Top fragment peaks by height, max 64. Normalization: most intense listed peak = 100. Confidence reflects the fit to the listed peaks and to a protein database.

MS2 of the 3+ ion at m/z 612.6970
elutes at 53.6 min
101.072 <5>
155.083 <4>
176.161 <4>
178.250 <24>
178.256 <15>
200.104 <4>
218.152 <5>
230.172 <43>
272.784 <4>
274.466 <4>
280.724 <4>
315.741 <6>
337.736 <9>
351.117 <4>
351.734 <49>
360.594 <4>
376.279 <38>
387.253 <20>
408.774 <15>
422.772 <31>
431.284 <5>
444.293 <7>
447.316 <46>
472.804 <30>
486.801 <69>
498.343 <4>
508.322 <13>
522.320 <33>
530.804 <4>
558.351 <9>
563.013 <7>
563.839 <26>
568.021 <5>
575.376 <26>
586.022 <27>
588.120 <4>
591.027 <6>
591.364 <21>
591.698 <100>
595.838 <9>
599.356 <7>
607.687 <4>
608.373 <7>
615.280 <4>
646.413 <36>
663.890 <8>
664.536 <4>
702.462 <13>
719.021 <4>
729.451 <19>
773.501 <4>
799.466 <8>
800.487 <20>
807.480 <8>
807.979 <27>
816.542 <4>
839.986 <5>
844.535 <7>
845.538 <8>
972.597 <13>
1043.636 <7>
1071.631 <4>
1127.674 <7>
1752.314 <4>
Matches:
- (tmt)-K(tmt)DAAQAM(ox)AQAK(tmt) (0.99)
Modified residues: a TMT 6/10/11-plex tag on the N-terminus, a TMT 6/10/11-plex tag on K1, oxidation on M7 and a TMT 6/10/11-plex tag on K11
Elemental formula: C70[13C]12H141N18[15N]3O23S
Theoretical neutral mass: 1835.0544 Da
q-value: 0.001
Protein: Tetratricopeptide repeat protein (Dhaf_3013, B8FYW3)
Position in protein: 314-324
Protein's organism: Desulfitobacterium hafniense
Precursor neutral mass: 1835.069 Da
Stretches of unproven order: K1-D2
Interpreted peaks:
486.801: b5++
351.734: b2++
447.316: y2
230.172: intact tag
376.279: y1
646.413: y4
522.320: b6++
422.772: b4++
575.376: y3
591.364: precursor-CH4SO+++
387.253: b3++
800.487: y6-CH4SO
729.451: y5-CH4SO
972.597: b5
702.462: b2
558.351: y3-NH3
595.838: b7++
845.538: b4 isotope
844.535: b4
1043.636: b6
101.072: imm Q
200.104: AQ internal
816.542: a4
773.501: b3

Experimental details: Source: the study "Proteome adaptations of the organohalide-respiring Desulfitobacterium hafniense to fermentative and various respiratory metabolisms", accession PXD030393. Source organism: Desulfitobacterium hafniense DCB-2. Experimental condition: strain: DCB-2; material: cells; extract: OFF-Gel peptide fraction; fraction: 11. Proteolysis: trypsin. Instrument: Orbitrap Fusion Lumos (fragmentation by HCD).